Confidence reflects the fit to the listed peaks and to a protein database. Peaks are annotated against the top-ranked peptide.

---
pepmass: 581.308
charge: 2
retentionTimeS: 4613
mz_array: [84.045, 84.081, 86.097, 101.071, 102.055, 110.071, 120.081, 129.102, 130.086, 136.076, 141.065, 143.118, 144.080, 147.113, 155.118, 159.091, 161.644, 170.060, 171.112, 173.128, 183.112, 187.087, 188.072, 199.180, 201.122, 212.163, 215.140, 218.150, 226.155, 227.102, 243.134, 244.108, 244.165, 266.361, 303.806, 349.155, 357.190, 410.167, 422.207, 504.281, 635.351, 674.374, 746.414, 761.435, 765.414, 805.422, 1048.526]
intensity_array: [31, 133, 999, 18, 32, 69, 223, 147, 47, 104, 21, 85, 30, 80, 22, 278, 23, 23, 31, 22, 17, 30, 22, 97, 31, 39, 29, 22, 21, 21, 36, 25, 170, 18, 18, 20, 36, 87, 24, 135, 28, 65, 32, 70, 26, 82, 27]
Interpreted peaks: 84.081: imm. K-NH3, 86.097: imm. L/I, 129.102: y1-H2O+, 130.086: y1-NH3+, 136.076: imm. Y, 143.118: a2+, 147.113: y1+, 159.091: imm. W, 171.112: b2+, 226.155: y2-H2O+, 244.108: internal-GW, 244.165: y2+, 357.190: b3+, 504.281: y4+, 674.374: y6+, 805.422: y7+, 1048.526: y9+
Shortlist:
- LGWMGIPYPK [high]
Formula: C57H84N12O12S
Calculated mass: 1160.6052 Da
Share of listed intensity explained: 68%
Bond coverage: 7 of 9

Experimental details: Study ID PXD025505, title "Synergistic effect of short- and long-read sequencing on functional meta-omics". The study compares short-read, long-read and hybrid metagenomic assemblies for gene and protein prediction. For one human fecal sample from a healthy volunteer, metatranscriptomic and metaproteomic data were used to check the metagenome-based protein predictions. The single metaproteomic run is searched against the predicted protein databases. Experimental condition: organism: human gut metagenome; material: feces; clinical group: healthy; extract: protein fraction from sequential DNA/RNA/protein extraction, in-gel tryptic digest. Enzyme: trypsin. Instrument for these spectra: Q Exactive HF.